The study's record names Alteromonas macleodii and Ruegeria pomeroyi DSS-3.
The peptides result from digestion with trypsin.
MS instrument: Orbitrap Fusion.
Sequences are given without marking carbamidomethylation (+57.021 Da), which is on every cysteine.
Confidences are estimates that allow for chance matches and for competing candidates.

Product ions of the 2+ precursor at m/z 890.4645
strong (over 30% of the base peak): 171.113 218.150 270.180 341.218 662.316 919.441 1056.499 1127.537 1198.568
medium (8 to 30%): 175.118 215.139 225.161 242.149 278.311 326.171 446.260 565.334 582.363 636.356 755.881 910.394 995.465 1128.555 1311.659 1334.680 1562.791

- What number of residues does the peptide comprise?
  18 residues.

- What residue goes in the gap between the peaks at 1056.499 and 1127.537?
  Here the gap is 71.038, a match for alanine (A) with its residue mass of 71.037.

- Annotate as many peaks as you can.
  [(218.150, "y2"), (446.260, "y4"), (919.441, "y9"), (1056.499, "y10"), (1127.537, "y11"), (1198.568, "y12"), (1311.659, "y13"), (755.881, "y15++"), (171.113, "b2"), (270.180, "b3"), (341.218, "b4"), (582.363, "b6"), (1334.680, "b14"), (1562.791, "b16"), (565.334, "b6-NH3"), (242.149, "internal QL")]

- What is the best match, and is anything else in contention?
  * GLVAQLAAHGATEDEVAK - secure